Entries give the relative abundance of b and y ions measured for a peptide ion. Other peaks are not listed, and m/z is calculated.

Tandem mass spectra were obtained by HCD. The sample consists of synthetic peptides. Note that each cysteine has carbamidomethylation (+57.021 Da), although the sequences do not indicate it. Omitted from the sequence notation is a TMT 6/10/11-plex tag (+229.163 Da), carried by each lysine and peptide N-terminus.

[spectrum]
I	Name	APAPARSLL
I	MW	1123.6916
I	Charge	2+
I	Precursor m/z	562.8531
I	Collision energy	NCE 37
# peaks
132.102=4% "y1"
245.186=5% "y2"
301.207=95% "b1"
328.708=3% "y6++"
397.248=32% "b6++"
398.260=4% "b2"
412.753=2% "y8++"
440.764=12% "b7++"
469.297=45% "b3"
488.319=3% "y4"
497.306=11% "b8++"
559.356=1% "y5"
566.350=1% "b4"
637.387=13% "b5"
656.409=14% "y6"
727.446=5% "y7"
824.499=100% "y8"

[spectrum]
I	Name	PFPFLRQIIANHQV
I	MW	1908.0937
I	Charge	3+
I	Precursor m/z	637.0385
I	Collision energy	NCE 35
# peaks
246.145=6% "y2"
383.204=4% "y3"
474.291=9% "b2"
494.303=6% "b6++"
558.332=4% "b7++"
568.284=1% "y5"
614.874=10% "b8++"
671.416=15% "b9++"
681.368=1% "y6"
706.934=23% "b10++"
718.413=5% "b4"
763.956=100% "b11++"
831.497=3% "b5"
832.485=19% "b12++"
1526.905=4% "b11"

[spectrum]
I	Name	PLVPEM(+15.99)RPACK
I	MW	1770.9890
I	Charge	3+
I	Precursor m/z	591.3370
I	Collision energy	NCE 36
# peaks
352.702=19% "y4++"
376.276=24% "y1"
430.752=9% "y5++"
440.307=50% "b2"
504.270=26% "y6++"
534.807=6% "b7++"
536.306=18% "y2"
539.375=100% "b3"
607.344=17% "y3"
617.318=8% "y8++"
704.396=82% "y4"
765.471=54% "b5"
1396.728=8% "b10"

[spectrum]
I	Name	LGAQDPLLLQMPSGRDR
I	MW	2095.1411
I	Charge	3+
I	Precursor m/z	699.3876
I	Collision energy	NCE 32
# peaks
175.119=14% "y1"
290.146=1% "y2"
343.254=6% "b1"
344.180=5% "y6++"
400.276=1% "b2"
409.701=3% "y7++"
471.313=4% "b3"
473.730=3% "y8++"
530.272=4% "y9++"
586.814=2% "y10++"
599.371=3% "b4"
687.353=9% "y6"
691.882=100% "y12++"
714.398=57% "b5"
811.451=1% "b6"
818.394=4% "y7"
877.454=5% "y16++"
924.535=12% "b7"
946.452=2% "y8"
961.522=9% "b16++"
1037.619=4% "b8"
1150.703=2% "b9"
1278.762=1% "b10"

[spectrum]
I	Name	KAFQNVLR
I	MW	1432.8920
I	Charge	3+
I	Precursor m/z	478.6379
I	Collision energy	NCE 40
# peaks
175.119=100% "y1"
288.203=4% "y2"
294.218=8% "b1++"
329.736=10% "b2++"
387.271=4% "y3"
403.270=17% "b3++"
467.300=32% "b4++"
501.314=6% "y4"
524.321=61% "b5++"
573.855=9% "b6++"
587.428=2% "b1"
629.373=7% "y5"
658.465=1% "b2"
776.441=9% "y6"
847.478=14% "y7"
1047.635=7% "b5"

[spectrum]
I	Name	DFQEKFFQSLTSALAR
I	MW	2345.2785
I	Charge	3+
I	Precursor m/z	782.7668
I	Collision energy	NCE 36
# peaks
175.119=100% "y1"
246.156=11% "y2"
345.197=67% "b1"
492.266=22% "b2"
517.309=11% "y5"
553.816=67% "b5++"
618.357=33% "y6"
620.324=22% "b3"
627.350=78% "b6++"
700.884=67% "b7++"
731.441=22% "y7"
749.367=44% "b4"
764.914=78% "b8++"
799.467=56% "y12++"
808.430=56% "b9++"
818.473=56% "y8"
863.988=22% "y13++"
864.972=33% "b10++"
915.496=33% "b11++"
928.017=22% "y14++"
946.532=56% "y9"
959.012=33% "b12++"
994.530=44% "b13++"
1001.552=67% "y15++"
1051.072=22% "b14++"
1086.591=44% "b15++"
1093.600=56% "y10"
1240.668=44% "y11"

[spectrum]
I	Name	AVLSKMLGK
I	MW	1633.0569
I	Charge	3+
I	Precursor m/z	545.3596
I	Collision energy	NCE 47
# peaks
301.207=100% "b1"
376.276=23% "y1"
400.276=67% "b2"
433.297=37% "y2"
479.328=10% "b5++"
513.360=31% "b3"
517.843=2% "y5++"
544.849=5% "b6++"
546.381=23% "y3"
561.359=2% "y6++"
600.392=13% "b4"
601.391=4% "b7++"
617.901=4% "y7++"
677.422=16% "y4"